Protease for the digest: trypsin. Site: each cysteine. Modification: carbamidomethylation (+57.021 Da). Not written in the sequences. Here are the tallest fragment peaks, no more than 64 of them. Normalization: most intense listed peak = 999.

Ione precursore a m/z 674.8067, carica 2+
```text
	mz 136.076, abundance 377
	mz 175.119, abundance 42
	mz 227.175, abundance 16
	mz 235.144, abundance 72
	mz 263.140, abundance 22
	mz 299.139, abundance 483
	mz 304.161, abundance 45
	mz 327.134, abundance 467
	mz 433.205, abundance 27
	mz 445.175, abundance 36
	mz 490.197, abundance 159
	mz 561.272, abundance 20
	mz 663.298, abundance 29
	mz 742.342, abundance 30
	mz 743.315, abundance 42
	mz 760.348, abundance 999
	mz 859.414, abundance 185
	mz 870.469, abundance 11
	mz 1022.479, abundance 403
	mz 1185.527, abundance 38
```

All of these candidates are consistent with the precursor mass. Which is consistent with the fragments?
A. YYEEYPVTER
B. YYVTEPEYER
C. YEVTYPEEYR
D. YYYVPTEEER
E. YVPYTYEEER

D: YYYVPTEEER. The b and y ion matches total 5 for A, 5 for B, 2 for C, 9 for D and 5 for E.

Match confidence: 0.99
Peak assignments: y6 at 760.348, a2 at 299.139, b2 at 327.134, y8 at 1022.479, imm(Y) at 136.076, y7 at 859.414, b3 at 490.197, int YV-CO at 235.144, y2 at 304.161, y6-NH3 at 743.315, y1 at 175.119, y6-H2O at 742.342, y5 at 663.298, y3 at 433.205, int YV at 263.140